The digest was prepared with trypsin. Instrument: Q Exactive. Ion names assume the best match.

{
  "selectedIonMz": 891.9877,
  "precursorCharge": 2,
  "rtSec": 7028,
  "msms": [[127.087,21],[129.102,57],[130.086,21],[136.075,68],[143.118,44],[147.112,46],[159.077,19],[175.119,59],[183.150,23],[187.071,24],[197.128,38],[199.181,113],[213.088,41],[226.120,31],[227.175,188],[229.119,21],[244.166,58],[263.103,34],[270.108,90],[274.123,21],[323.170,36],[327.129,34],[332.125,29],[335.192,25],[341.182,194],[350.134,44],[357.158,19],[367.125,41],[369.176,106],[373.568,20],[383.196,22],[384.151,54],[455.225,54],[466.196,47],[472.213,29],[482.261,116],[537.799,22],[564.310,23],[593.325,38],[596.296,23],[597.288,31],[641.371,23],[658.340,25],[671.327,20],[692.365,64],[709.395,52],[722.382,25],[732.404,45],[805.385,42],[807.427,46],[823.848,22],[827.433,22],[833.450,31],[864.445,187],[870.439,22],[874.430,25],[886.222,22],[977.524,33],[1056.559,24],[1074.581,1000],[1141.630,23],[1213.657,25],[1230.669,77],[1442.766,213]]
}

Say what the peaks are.
mz,ion
147.112,y1 +K
335.192,y3 +ST
482.261,y4 +F
597.288,y5 +D
807.427,y7 +PL
864.445,y8 +G
977.524,y9 +L
1074.581,y10 +P
537.799,y10++
1230.669,y12 +GV
1442.766,y14 +PD
227.175,b2 +IL
709.395,b7
129.102,y1-H2O
130.086,y1-NH3
1213.657,y12-NH3
692.365,b7-NH3
1056.559,b11-NH3
199.181,a2
197.128,int(VP)
213.088,int(PD)
229.119,int(LD)
263.103,int(DF)
270.108,int(PDG)
327.129,int(NPD)
332.125,int(DFS-H2O)
350.134,int(DFS)
369.176,int(PDGV)
384.151,int(NPDG)
593.325,int(PLGPLD)

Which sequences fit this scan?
{"ILNPDGVPLGPLDFSTK": 0.99}

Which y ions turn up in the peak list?
y1, y3, y4, y5, y7, y8, y9, y10, y12 and y14.

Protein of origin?
non-specific serine/threonine protein kinase (Vrk2, A0ABK0LBP5), residues 349 to 365.

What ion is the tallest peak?
Peak at m/z 1074.581, assigned y10: the last 10 residues (PLGPLDFSTK), charge 1+.

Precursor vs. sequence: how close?
We calculate m/z 891.9855, so the error is +2.5 ppm.